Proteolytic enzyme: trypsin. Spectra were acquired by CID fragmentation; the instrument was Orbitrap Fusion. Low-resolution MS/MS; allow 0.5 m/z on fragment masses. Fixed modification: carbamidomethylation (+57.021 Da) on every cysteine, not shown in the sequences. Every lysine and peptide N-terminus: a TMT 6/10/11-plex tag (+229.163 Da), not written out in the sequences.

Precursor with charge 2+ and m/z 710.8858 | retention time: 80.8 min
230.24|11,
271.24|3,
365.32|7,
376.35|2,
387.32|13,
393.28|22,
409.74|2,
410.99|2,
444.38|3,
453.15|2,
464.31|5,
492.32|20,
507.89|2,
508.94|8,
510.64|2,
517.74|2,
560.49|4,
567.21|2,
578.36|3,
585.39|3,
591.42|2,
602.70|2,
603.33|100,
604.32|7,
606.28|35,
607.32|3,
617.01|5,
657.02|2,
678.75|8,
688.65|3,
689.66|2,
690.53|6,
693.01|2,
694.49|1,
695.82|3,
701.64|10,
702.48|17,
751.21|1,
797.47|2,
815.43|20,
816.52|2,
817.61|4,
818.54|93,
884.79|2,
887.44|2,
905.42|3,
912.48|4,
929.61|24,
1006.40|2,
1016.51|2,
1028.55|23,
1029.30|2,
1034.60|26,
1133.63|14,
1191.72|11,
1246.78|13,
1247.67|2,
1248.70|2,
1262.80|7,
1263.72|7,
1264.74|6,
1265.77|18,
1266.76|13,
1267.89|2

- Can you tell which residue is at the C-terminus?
  R (arginine).

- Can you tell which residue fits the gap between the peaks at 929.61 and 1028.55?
  For a gap of 98.94, the match is valine (V), with residue mass 99.07.

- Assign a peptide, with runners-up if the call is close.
  - YVNPDSEVLR, 99%

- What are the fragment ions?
  387.32 (y3) | 603.33 (y5) | 815.43 (y7) | 929.61 (y8) | 1028.55 (y9) | 393.28 (b1) | 492.32 (b2) | 606.28 (b3) | 818.54 (b5) | 905.42 (b6) | 1034.60 (b7) | 1133.63 (b8) | 1246.78 (b9) | 271.24 (y2-NH3) | 585.39 (y5-H2O) | 797.47 (y7-H2O) | 912.48 (y8-NH3) | 887.44 (b6-H2O) | 1016.51 (b7-H2O) | 365.32 (a1) | 464.31 (a2) | 578.36 (a3) | 604.32 (y5 iso1) | 607.32 (b3 iso1) | 816.52 (y7 iso1) | 1247.67 (b9 iso1)

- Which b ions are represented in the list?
  b1, b2, b3, b5, b6, b7, b8 and b9.

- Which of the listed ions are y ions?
  y3, y5, y7, y8 and y9.